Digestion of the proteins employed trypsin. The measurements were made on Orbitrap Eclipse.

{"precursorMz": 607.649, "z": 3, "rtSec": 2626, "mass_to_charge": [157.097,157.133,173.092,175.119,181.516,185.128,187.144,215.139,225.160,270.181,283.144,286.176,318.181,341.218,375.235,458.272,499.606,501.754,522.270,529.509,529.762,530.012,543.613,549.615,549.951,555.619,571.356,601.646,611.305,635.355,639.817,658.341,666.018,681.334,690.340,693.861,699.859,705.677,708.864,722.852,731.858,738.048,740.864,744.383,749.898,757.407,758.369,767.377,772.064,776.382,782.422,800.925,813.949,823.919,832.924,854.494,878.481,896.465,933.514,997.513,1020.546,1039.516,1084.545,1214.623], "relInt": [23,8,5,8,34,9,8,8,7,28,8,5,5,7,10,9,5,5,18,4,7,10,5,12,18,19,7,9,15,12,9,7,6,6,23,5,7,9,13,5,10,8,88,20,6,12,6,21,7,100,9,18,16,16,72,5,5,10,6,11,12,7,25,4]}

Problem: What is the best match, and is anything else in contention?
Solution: GVLATTGHSTNFLM[Oxidation]TVR
Reliability: 99%

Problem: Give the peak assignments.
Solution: 175.119 [y1] | 375.235 [y3] | 522.270 [y4] | 635.355 [y5] | 318.181 [y5++] | 782.422 [y6] | 896.465 [y7] | 997.513 [y8] | 1084.545 [y9] | 611.305 [y10++] | 639.817 [y11++] | 690.340 [y12++] | 740.864 [y13++] | 776.382 [y14++] | 832.924 [y15++] | 555.619 [y15+++] | 157.097 [b2] | 270.181 [b3] | 341.218 [b4] | 1039.516 [b11] | 823.919 [b16++] | 458.272 [y4-CH4SO] | 571.356 [y5-CH4SO] | 933.514 [y8-CH4SO] | 1020.546 [y9-CH4SO] | 1214.623 [y11-CH4SO] | 658.341 [y12-CH4SO++] | 681.334 [y12-H2O++] | 708.864 [y13-CH4SO++] | 731.858 [y13-H2O++] | 744.383 [y14-CH4SO++] | 767.377 [y14-H2O++] | 800.925 [y15-CH4SO++] | 601.646 [precursor-H2O+++] | 157.133 [int(LA-CO)] | 173.092 [int(AT)] | 185.128 [int(LA)] | 286.176 [int(LAT)]